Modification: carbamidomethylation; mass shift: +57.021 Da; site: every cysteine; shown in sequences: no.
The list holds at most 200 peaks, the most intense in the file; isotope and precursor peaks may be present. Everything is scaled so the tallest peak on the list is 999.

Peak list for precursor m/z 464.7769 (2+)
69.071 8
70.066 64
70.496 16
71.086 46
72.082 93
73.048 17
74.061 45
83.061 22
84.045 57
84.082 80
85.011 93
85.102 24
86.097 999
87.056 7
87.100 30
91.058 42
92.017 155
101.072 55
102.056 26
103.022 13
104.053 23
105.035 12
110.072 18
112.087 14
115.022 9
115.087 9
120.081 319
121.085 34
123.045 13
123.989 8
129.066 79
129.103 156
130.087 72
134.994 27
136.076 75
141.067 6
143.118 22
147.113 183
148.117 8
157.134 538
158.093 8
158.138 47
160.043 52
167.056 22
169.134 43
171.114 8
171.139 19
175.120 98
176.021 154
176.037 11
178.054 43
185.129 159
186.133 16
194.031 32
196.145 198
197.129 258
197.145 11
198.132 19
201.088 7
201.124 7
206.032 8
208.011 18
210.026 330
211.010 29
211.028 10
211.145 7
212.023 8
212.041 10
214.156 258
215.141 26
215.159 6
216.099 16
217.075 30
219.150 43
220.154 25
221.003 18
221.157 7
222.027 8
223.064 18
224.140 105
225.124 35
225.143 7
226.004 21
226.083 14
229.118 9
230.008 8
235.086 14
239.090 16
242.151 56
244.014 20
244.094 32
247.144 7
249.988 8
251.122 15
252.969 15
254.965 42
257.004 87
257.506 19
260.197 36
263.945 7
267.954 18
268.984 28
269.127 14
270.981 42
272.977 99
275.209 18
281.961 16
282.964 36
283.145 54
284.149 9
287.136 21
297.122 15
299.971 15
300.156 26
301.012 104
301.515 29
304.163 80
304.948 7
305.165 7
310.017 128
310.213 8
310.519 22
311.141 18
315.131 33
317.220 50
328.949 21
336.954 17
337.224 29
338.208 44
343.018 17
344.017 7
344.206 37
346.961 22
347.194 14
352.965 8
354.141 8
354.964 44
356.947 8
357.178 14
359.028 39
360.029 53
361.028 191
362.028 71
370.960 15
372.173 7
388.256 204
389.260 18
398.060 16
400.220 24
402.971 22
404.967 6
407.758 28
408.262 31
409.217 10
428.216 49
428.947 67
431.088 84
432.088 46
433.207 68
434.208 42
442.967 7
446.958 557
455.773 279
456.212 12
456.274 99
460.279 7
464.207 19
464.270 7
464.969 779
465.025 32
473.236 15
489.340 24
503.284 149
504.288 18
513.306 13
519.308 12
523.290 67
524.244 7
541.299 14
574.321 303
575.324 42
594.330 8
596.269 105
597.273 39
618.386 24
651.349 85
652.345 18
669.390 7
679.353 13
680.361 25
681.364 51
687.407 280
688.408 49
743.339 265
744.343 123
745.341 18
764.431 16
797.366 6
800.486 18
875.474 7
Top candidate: QILADAGIK
Estimated probability: 0.99
Other contenders: none
Modifications: none | Formula: C41H73N11O13 | Calculated monoisotopic mass: 927.5389 Da | Matched intensity: 34% | Backbone bonds with an ion: 8 of 8 | Precursor neutral mass: 927.539 Da | Order not fixed by the main ion series: none
Fragment assignments: immonium Q-17 = 84.045, immonium K-17 = 84.082, immonium L/I = 86.097, immonium L/I iso1 = 87.100, a1 = 101.072, y1-18 = 129.103, y1-17 = 130.087, y1 = 147.113, y1 iso1 = 148.117, a2 = 214.156, a2 iso1 = 215.159, b2-18 = 224.140, b2-17 = 225.124, b2-18 iso1 = 225.143, b2 = 242.151, int(DAG) = 244.094, y2 = 260.197, int(LAD) = 300.156, int(ADAG) = 315.131, y3 = 317.220, b3-18 = 337.224, b3-17 = 338.208, y7^2 = 344.206, int(DAGI) = 357.178, y4 = 388.256, y4 iso1 = 389.260, b4-18 = 408.262, p-18^2 = 455.773, p-18^2 iso1 = 456.274, y5 = 503.284, y5 iso1 = 504.288, a5 = 513.306, b5-18 = 523.290, b5 = 541.299, y6 = 574.321, y6 iso1 = 575.324, b6-18 = 594.330, b7-18 = 651.349, y7-18 = 669.390, y7 = 687.407, y7 iso1 = 688.408, b8-18 = 764.431, y8 = 800.486

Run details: The peptides result from digestion with trypsin. MS used: Q Exactive.